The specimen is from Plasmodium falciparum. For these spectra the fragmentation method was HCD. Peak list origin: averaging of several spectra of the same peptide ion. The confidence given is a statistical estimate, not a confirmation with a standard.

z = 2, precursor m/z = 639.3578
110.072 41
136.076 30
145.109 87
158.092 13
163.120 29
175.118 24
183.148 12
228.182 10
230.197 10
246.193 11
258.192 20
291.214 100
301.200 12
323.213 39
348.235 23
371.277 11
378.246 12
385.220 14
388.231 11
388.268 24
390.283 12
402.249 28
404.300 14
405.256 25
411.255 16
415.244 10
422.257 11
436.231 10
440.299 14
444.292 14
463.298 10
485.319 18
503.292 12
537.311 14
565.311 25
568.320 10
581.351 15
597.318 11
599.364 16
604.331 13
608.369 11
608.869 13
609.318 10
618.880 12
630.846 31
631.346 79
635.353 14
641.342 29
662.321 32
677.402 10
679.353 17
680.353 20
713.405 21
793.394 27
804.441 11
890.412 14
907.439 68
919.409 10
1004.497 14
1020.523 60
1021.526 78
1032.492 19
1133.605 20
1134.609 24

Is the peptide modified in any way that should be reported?
Yes, it is modified: an iTRAQ 4-plex tag on the N-terminus.

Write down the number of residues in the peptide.
Length: 9 residues.

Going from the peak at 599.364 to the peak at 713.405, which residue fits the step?
It works out to 114.041, which fits asparagine (N) (residue mass 114.043).

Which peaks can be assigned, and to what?
136.076 → imm. Y
145.109 → cleaved tag
158.092 → y1-NH3+
175.118 → y1+
230.197 → a1+
258.192 → b1+
371.277 → b2+
385.220 → y3-NH3+
402.249 → y3+
485.319 → b3+
565.311 → y4+
581.351 → b4-H2O+
599.364 → b4+
630.846 → precursor-NH3++
662.321 → y5-NH3+
679.353 → y5+
713.405 → b5+
793.394 → y6+
890.412 → y7-NH3+
907.439 → y7+
1020.523 → y8+

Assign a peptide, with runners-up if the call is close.
[+144.1021]-IINNNYNIR, 0.99